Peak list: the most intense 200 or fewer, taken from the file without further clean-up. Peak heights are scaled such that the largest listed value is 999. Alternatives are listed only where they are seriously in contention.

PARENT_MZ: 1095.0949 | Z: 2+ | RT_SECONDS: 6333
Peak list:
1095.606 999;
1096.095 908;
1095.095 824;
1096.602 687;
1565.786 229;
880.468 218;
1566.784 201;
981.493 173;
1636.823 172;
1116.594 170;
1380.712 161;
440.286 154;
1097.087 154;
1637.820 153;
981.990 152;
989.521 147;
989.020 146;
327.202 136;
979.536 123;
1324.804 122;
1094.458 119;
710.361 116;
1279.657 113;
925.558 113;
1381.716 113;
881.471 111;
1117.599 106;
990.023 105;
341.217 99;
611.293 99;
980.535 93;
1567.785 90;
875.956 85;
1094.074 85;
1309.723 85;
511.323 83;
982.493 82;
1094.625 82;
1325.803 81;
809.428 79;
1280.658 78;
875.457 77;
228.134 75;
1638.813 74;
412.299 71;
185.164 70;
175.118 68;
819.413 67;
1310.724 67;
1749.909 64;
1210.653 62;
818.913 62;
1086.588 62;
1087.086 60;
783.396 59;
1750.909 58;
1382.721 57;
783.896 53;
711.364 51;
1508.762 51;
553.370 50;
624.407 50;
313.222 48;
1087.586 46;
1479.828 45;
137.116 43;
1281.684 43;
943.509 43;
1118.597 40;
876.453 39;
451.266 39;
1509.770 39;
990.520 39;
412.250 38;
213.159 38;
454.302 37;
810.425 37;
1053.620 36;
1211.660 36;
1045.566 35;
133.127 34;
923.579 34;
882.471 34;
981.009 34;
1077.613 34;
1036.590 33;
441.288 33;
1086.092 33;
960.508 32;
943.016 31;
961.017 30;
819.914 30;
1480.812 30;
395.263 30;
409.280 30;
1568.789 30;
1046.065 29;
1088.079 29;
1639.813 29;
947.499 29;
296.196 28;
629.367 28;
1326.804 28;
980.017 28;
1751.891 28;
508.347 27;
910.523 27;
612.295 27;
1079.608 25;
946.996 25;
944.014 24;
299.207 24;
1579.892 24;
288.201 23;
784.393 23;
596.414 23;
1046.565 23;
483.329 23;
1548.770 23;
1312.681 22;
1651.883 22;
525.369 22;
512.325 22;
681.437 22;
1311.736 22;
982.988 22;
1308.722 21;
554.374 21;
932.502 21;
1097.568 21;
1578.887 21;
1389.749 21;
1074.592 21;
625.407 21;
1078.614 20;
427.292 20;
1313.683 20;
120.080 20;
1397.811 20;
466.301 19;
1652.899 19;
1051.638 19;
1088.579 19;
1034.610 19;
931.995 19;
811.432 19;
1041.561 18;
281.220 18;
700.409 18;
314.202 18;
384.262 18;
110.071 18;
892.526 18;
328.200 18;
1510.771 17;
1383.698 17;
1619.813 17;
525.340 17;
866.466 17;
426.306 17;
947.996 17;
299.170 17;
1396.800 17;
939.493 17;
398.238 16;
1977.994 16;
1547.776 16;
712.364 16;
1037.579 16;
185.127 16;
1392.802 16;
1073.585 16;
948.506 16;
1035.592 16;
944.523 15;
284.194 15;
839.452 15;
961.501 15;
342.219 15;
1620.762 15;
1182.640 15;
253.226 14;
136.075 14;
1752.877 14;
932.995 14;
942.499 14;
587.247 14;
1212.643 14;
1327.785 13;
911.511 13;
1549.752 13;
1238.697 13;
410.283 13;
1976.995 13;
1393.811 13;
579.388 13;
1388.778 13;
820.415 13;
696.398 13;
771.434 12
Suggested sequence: VIGGLLAGQTYHVAVVC(cam)YLR, very strong
Modified residues: carbamidomethylation on C17; Molecular formula: C100H161N27O26S; Backbone bonds with an ion: 19 of 19; Observed mass: 2188.175 Da; Residues whose order the peaks leave open: none
Peak labels:
- precursor++ isotope, 1095.61
- precursor++, 1095.10
- y13, 1565.79
- y7, 880.47
- y13 isotope, 1566.78
- y14, 1636.82
- y9, 1116.59
- y11, 1380.71
- b5, 440.29
- y14 isotope, 1637.82
- y18++ isotope, 989.52
- y18++, 989.02
- b4, 327.20
- y8, 979.54
- y5, 710.36
- y10, 1279.66
- y11 isotope, 1381.72
- y7 isotope, 881.47
- y9 isotope, 1117.60
- y18++ 2nd isotope, 990.02
- IGGL internal, 341.22
- y4, 611.29
- y8 isotope, 980.54
- y13 2nd isotope, 1567.79
- y15++ isotope, 875.96
- b13, 1309.72
- y6, 809.43
- y10 isotope, 1280.66
- y15++, 875.46
- IGG internal, 228.13
- y14 2nd isotope, 1638.81
- a2, 185.16
- y1, 175.12
- y14++ isotope, 819.41
- b13 isotope, 1310.72
- y15, 1749.91
- b12, 1210.65
- y14++, 818.91
- precursor-NH3++, 1086.59
- precursor-NH3++ isotope, 1087.09
- y13++, 783.40
- y15 isotope, 1750.91
- y11 2nd isotope, 1382.72
- y13++ isotope, 783.90
- y5 isotope, 711.36
- y12, 1508.76
- b6, 553.37
- b7, 624.41
- precursor-NH3++ 2nd isotope, 1087.59
- b15, 1479.83
- y9 2nd isotope, 1118.60
- y15++ 2nd isotope, 876.45
- y3, 451.27
- y12 isotope, 1509.77
- y18++ 3rd isotope, 990.52
- b2, 213.16
- y6 isotope, 810.43
- b12 isotope, 1211.66
- y19++, 1045.57
- y7 2nd isotope, 882.47
- b5 isotope, 441.29
- precursor-H2O++, 1086.09
- y17++, 960.51
- y17++ isotope, 961.02
- y14++ 2nd isotope, 819.91
- y13 3rd isotope, 1568.79
- y19++ isotope, 1046.07
- precursor-NH3++ 3rd isotope, 1088.08
- y14 3rd isotope, 1639.81
- y18-H2O++, 980.02
- y4 isotope, 612.30
- a4, 299.21
- b16 isotope, 1579.89
- y2, 288.20
- y13++ 2nd isotope, 784.39
- a7, 596.41
- y19++ 2nd isotope, 1046.57
- y13-NH3, 1548.77
- b13 2nd isotope, 1311.74
- b6 isotope, 554.37
- y16++ isotope, 932.50
- b16, 1578.89
- b7 isotope, 625.41
- y16++, 932.00
- y6 2nd isotope, 811.43
- H immonium, 110.07
- b10-H2O, 892.53
- y12 2nd isotope, 1510.77
- y13-H2O, 1547.78
- y5 2nd isotope, 712.36
- LA internal, 185.13
- GLL internal, 284.19
- IGGL internal isotope, 342.22
- Y immonium, 136.08
- b18-H2O++, 942.50
- y14++ 3rd isotope, 820.42

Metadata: The biological material was derived from Homo sapiens. The digestion used trypsin. Fragmentation used: HCD.